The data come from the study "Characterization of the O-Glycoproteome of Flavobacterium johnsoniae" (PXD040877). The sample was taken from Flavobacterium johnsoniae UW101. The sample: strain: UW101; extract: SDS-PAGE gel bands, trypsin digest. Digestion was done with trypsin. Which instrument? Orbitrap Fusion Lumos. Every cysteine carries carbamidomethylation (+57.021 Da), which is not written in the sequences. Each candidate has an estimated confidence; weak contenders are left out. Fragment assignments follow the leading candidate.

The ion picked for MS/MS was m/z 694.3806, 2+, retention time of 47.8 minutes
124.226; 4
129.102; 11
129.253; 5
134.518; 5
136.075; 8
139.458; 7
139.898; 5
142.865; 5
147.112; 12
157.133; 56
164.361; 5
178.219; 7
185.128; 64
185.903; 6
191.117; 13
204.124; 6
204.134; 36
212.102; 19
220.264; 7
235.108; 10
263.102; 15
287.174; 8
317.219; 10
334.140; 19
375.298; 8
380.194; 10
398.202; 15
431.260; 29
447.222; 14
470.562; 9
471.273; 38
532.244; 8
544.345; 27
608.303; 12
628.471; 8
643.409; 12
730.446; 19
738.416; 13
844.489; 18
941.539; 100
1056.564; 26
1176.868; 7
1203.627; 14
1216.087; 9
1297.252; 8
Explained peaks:
147.11 → y1
204.13 → y2
317.22 → y3
431.26 → y4
544.35 → y5
643.41 → y6
730.45 → y7
844.49 → y8
941.54 → y9
471.27 → y9(2+)
1056.56 → y10
1203.63 → y11
185.13 → b2
447.22 → b4
129.10 → y1-H2O
157.13 → a2
212.10 → internal PN
235.11 → internal FD-CO
263.10 → internal FD
334.14 → internal AFD
398.20 → internal PNSV
Possible sequences: {"LAFDPNSVLNIGK": "confident, 99%"}
Chemical formula: C63H102N16O19; Theoretical neutral mass: 1386.7507 Da; Share of listed intensity explained: 75%; Protein: D-lactate dehydrogenase (Cytochrome) (Fjoh_2129, A5FI06); Residues: 511-523; Protein's organism: Flavobacterium johnsoniae; Precursor neutral mass: 1386.747 Da; Order taken from the database: L1-A2